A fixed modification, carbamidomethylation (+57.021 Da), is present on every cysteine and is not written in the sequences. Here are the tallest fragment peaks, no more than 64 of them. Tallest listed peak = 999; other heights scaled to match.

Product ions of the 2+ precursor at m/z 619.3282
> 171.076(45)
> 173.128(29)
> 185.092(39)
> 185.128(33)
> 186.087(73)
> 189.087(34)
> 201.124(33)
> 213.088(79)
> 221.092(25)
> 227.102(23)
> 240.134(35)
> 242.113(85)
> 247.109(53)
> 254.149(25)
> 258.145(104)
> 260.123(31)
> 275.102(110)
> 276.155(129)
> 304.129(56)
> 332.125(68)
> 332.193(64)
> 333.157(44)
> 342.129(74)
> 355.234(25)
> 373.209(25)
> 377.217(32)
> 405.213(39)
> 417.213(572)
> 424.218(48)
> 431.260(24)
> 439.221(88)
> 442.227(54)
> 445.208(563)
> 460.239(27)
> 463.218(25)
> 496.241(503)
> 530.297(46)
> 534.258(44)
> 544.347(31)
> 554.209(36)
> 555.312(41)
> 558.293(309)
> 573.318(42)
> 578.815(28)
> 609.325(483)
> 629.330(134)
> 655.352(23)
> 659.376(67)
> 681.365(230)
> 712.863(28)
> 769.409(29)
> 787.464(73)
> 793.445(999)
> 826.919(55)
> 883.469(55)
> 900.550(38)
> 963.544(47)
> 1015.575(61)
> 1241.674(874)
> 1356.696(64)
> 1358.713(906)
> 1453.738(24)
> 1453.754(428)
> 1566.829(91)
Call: [Gln->pyro-Glu]-QYGLLALGYEK, 99%
PTMs: cyclisation to pyroglutamate on the N-terminus
Calculated monoisotopic mass: 1236.6390 Da
Precursor mass error: +2.3 ppm
Bond coverage: 8 of 10
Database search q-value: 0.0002
Residues whose order the peaks leave open: Q1-Y2, E10-K11
Fragment matches: int LA at 185.128, int YG at 221.092, a2+ at 247.109, y2-H2O+ at 258.145, b2+ at 275.102, y2+ at 276.155, a3+ at 304.129, b3+ at 332.125, int GLLA at 355.234, int ALGY at 405.213, a4+ at 417.213, y3+ at 439.221, b4+ at 445.208, int LGYE at 463.218, y4+ at 496.241, a5+ at 530.297, b5+ at 558.293, y5+ at 609.325, b6+ at 629.330, y7+ at 793.445, y9+ at 963.544

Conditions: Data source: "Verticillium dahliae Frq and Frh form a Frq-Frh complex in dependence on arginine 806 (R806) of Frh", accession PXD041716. Organism: Verticillium dahliae JR2. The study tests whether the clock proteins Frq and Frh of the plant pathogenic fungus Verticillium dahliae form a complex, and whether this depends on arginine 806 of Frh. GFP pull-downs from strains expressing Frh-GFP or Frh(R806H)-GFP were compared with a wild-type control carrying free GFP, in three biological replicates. Sample details: strain: JR2; material: mycelium; medium: simulated xylem medium; time: 2 days; extract: GFP pull-down eluate. Proteolysis was carried out with trypsin. The experiment used Q Exactive HF as its mass spectrometer. Multiply charged fragments may be listed at their singly charged m/z, since the data were charge-deconvoluted.